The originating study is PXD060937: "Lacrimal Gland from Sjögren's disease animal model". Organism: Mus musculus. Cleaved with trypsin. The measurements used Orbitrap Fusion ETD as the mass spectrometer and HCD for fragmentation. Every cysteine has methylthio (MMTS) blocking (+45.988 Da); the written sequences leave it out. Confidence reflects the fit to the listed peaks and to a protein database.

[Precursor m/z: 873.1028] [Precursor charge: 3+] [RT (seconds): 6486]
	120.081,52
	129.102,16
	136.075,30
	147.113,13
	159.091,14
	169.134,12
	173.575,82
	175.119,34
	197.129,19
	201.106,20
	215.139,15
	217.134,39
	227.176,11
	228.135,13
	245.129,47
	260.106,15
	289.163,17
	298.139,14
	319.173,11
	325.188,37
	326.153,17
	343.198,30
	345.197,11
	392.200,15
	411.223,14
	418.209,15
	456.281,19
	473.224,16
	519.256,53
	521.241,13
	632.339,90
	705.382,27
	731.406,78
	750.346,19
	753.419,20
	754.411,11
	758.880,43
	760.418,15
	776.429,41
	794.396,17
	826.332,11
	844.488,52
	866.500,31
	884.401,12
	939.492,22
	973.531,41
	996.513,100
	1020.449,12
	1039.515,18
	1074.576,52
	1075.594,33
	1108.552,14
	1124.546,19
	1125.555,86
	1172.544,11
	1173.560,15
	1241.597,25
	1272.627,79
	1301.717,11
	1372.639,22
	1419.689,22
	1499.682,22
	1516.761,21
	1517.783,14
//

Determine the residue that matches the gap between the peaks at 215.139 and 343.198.
The gap equals 128.059 and corresponds to glutamine (Q), which has a residue mass of 128.059.

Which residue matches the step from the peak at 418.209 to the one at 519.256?
The two peaks differ by 101.047; this matches threonine (T), residue mass 101.048.

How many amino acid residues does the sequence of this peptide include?
Length: 23 residues.

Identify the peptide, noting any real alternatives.
LTQLPEAIGDCENLTELVLTENR 99%

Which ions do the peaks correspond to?
mz,ion
175.119,y1
197.129,b2-H2O
215.139,b2
289.163,y2
298.139,int. PEA
325.188,b3-H2O
343.198,b3
411.223,int. LPEA
418.209,y3
456.281,b4
519.256,y4
632.339,y5
731.406,y6
753.419,b7
844.488,y7
866.500,b8
973.531,y8
1074.576,y9
1301.717,y11

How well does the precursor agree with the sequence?
We calculate m/z 873.0998, so the error is +3.5 ppm.

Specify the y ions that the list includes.
y1, y2, y3, y4, y5, y6, y7, y8, y9 and y11.

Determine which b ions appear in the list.
b2, b3, b4, b7 and b8.

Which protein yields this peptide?
Leucine-rich repeat-containing protein 1 (Lrrc1, Q80VQ1), residues 278 to 300.